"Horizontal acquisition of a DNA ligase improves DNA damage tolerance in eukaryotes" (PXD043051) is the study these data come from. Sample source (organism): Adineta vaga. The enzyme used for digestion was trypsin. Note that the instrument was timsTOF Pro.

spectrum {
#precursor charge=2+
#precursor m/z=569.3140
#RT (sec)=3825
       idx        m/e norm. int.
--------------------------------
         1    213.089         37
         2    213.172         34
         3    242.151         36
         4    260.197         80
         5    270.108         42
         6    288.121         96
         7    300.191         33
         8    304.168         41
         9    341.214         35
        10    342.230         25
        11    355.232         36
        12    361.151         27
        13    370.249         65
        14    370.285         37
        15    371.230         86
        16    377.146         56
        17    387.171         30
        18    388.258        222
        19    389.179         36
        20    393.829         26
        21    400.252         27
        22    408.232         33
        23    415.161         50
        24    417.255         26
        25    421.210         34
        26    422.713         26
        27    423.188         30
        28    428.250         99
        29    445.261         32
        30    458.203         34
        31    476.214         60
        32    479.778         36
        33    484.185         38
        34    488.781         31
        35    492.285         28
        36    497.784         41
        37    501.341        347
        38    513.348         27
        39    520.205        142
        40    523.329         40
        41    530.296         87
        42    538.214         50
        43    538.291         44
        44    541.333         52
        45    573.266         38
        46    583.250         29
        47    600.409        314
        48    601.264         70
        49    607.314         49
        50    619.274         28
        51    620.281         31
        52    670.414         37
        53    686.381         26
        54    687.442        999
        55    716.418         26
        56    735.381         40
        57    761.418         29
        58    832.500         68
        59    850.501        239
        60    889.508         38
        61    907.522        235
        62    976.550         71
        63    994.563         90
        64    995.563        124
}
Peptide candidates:
1. [Acetyl]-TSGYSVLQLK (confident)
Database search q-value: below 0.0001; Order not shown by the fragments: L9-K10
Peak labels:
  687.442 y6
  501.341 y4
  600.409 y5
  850.501 y7
  907.522 y8
  388.258 y3
  520.205 b5-H2O
  428.250 int(SVLQ)
  288.121 b3
  994.563 y9
  371.230 y3-NH3
  260.197 y2
  976.550 y9-H2O
  832.500 y7-H2O
  370.249 y3-H2O
  538.214 b5
  270.108 b3-H2O
  497.784 y9 2+
  889.508 y8-H2O
  670.414 y6-NH3
  213.089 b2-H2O
  242.151 int(LQ)
  300.191 int(SVL)
  445.261 y8-H2O 2+
  488.781 y9-H2O 2+
  619.274 b6-H2O